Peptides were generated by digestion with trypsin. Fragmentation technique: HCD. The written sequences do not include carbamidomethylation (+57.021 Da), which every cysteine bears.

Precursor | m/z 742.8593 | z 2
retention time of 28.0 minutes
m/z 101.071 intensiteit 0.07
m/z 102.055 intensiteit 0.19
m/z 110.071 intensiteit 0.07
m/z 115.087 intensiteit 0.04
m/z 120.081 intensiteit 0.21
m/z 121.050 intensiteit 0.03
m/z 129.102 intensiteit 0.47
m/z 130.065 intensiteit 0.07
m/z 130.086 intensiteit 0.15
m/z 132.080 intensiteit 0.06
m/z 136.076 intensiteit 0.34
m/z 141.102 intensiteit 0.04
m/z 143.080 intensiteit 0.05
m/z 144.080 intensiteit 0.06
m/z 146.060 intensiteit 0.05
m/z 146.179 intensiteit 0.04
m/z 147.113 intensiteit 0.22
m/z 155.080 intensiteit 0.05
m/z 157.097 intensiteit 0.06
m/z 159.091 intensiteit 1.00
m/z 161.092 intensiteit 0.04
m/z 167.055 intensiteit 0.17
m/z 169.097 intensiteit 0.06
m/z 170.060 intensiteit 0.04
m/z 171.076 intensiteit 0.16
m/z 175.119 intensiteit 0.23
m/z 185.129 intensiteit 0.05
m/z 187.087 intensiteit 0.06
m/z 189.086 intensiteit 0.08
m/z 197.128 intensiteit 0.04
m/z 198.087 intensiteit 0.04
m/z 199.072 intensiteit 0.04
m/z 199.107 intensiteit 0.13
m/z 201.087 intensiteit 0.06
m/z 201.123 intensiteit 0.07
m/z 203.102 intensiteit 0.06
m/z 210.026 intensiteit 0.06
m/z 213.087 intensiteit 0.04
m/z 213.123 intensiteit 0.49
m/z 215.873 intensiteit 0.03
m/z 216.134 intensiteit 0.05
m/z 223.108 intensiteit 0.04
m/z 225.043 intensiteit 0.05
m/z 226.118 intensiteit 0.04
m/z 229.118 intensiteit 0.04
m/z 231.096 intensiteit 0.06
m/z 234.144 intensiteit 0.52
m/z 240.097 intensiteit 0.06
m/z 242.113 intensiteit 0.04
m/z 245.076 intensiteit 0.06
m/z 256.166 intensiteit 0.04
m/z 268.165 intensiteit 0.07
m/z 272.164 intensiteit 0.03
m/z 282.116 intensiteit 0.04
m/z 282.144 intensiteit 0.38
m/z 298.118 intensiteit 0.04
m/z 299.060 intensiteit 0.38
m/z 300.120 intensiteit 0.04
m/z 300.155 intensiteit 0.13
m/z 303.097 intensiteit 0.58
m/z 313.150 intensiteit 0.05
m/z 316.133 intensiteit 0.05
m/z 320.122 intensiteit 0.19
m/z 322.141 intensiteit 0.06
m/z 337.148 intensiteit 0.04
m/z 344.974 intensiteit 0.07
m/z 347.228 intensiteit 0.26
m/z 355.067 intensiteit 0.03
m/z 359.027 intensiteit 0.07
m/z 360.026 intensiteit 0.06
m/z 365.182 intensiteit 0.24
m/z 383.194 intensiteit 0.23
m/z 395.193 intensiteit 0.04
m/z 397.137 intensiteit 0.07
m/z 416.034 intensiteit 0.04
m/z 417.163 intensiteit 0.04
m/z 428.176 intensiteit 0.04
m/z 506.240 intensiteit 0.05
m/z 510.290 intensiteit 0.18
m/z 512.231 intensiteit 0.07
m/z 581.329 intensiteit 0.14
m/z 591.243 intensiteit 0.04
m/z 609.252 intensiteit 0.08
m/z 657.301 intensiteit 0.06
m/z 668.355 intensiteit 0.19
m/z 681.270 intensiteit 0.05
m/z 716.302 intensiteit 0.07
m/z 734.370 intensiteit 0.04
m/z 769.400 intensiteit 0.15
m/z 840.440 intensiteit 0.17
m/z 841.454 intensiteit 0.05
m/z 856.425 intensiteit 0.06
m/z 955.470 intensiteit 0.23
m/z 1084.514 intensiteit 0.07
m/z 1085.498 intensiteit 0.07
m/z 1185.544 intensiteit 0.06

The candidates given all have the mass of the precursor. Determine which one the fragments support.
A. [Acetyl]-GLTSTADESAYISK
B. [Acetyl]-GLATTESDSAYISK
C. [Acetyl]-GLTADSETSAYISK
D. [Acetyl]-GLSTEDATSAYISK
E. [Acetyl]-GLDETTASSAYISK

Answer: D ([Acetyl]-GLSTEDATSAYISK).

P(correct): 99%
Peak annotations: 147.113 -> y1 +K, 234.144 -> y2 +S, 347.228 -> y3 +I, 510.290 -> y4 +Y, 581.329 -> y5 +A, 668.355 -> y6 +S, 769.400 -> y7 +T, 840.440 -> y8 +A, 955.470 -> y9 +D, 1084.514 -> y10 +E, 213.123 -> b2 +[Acetyl]-GL, 300.155 -> b3 +S, 716.302 -> b7, 129.102 -> y1-H2O, 130.086 -> y1-NH3, 216.134 -> y2-H2O, 282.144 -> b3-H2O, 383.194 -> b4-H2O, 512.231 -> b5-H2O, 185.129 -> a2, 272.164 -> a3, 322.141 -> int. SAY, 417.163 -> int. TEDA, 102.055 -> imm(E), 136.076 -> imm(Y)